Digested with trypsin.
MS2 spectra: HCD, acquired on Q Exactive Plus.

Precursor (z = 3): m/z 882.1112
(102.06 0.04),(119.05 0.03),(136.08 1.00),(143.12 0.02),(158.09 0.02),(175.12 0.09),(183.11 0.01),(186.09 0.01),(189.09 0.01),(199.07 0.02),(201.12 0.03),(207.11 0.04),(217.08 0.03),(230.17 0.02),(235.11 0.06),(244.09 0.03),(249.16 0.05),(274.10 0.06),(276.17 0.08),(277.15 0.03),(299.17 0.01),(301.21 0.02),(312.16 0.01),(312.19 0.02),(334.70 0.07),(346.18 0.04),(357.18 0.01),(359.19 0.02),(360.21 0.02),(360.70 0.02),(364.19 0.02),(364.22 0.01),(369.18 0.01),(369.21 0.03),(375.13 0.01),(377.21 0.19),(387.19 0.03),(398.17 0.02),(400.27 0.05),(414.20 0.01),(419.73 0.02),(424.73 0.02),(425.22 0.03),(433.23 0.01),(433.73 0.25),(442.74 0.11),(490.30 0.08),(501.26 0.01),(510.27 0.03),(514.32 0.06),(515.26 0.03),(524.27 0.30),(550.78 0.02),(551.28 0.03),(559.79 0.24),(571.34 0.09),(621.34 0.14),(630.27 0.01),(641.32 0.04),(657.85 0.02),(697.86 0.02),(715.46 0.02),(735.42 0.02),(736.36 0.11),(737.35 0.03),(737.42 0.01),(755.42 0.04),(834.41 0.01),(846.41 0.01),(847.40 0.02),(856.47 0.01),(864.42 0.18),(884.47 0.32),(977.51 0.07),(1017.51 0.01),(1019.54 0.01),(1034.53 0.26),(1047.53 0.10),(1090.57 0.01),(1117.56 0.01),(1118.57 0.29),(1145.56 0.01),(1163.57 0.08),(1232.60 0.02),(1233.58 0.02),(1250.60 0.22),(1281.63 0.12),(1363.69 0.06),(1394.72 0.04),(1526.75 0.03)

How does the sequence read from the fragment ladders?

A precursor at m/z 882.1112 with charge 3+ means a neutral mass of 2643.312 Da.

We read the y series from the C-terminus, starting from water plus a proton (19.018):
y1 175.12: +156.10 = R
y2 276.17: +101.05 = T
y3 377.21: +101.04 = T
y4 490.30: +113.09 = L/I
y5 621.34: +131.04 = M
y6 736.36: +115.02 = D
y7 864.42: +128.06 = Q
y8 977.51: +113.09 = L/I
y9 1034.53: +57.02 = G
y10 1163.57: +129.04 = E
y11 1250.60: +87.03 = S
y12 1363.69: +113.09 = L/I
y13 1526.75: +163.06 = Y
From the final y ion to the whole peptide (MH+): 1117.57 = a gap, left open

b ladder, starting at 1.007 for a proton, read from the N-terminus:
b1 301.21: +300.20 = A with the terminal +229.16
b2 400.27: +99.06 = V
b3 514.32: +114.05 = N
b4 571.34: +57.02 = G
b6 755.42: +184.08 = possibly P + S
b7 884.47: +129.05 = E
b8 1047.53: +163.06 = Y
b9 1118.57: +71.04 = A
b10 1281.63: +163.06 = Y
b11 1394.72: +113.09 = L/I

Partial sequence: (tmt)-AVNG<184.08>EYAYLSEGLQDMLTTR. L = Leu or Ile.

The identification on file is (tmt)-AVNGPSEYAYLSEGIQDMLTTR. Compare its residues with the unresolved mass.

184.08 Da is PS, whose residues add up to 184.085.
Peptide mass: 2643.305 Da (calculated).

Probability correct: 99%
Fragment ions: 102.06 -> imm(E), 136.08 -> imm(Y), 158.09 -> y1-NH3, 175.12 -> y1, 183.11 -> internal LS-H2O, 189.09 -> internal SE-CO, 199.07 -> internal SE-H2O, 201.12 -> internal LS, 207.11 -> internal YA-CO, 217.08 -> internal SE, 230.17 -> tag ion, 235.11 -> internal YA, 244.09 -> internal QD, 249.16 -> internal YL-CO, 274.10 -> internal SEG, 276.17 -> y2, 277.15 -> internal YL, 299.17 -> internal GIQ, 301.21 -> b1, 346.18 -> internal YLS-H2O, 357.18 -> internal IQD, 364.19 -> internal YLS, 375.13 -> internal QDM, 377.21 -> y3, 387.19 -> internal LSEG, 398.17 -> internal YAY, 400.27 -> b2, 414.20 -> internal GIQD, 490.30 -> y4, 514.32 -> b3, 571.34 -> b4, 621.34 -> y5, 736.36 -> y6, 755.42 -> b6, 846.41 -> y7-H2O, 847.40 -> y7-NH3, 856.47 -> a7, 864.42 -> y7, 884.47 -> b7, 977.51 -> y8, 1017.51 -> y9-NH3, 1019.54 -> a8, 1034.53 -> y9, 1047.53 -> b8, 1090.57 -> a9, 1118.57 -> b9, 1145.56 -> y10-H2O, 1163.57 -> y10, 1232.60 -> y11-H2O, 1233.58 -> y11-NH3, 1250.60 -> y11, 1281.63 -> b10, 1363.69 -> y12, 1394.72 -> b11, 1526.75 -> y13